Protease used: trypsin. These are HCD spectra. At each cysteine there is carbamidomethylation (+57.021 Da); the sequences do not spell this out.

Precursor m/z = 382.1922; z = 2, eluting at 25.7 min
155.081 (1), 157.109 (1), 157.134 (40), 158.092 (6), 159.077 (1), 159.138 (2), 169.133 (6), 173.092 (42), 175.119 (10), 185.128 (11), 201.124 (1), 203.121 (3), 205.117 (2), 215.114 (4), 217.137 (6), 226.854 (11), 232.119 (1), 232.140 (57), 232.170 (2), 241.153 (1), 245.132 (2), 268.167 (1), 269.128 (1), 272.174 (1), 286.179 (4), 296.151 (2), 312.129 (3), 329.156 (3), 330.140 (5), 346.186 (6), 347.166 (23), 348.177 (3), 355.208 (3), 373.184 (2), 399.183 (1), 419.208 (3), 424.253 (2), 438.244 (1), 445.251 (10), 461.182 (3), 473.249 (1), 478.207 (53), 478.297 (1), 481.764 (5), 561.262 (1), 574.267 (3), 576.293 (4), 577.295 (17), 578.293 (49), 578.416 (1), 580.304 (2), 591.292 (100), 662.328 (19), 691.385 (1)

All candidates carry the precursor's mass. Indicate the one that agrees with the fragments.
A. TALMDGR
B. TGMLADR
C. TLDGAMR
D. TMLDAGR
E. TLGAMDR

Candidate A: TALMDGR. The matched b and y ions number 9 for A, 3 for B, 2 for C, 4 for D and 2 for E.

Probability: 99%
Fragment annotation: 155.08 b2-18, 157.11 y1-18, 157.13 int(AL-28), 158.09 y1-17, 173.09 b2, 175.12 y1, 185.13 int(AL), 215.11 y2-17, 217.14 int(LM-28), 232.14 y2, 245.13 int(LM), 268.17 b3-18, 286.18 b3, 296.15 y5(2+), 329.16 y3-18, 330.14 y3-17, 347.17 y3, 373.18 prec-18(2+), 461.18 y4-17, 478.21 y4, 574.27 y5-17, 591.29 y5, 662.33 y6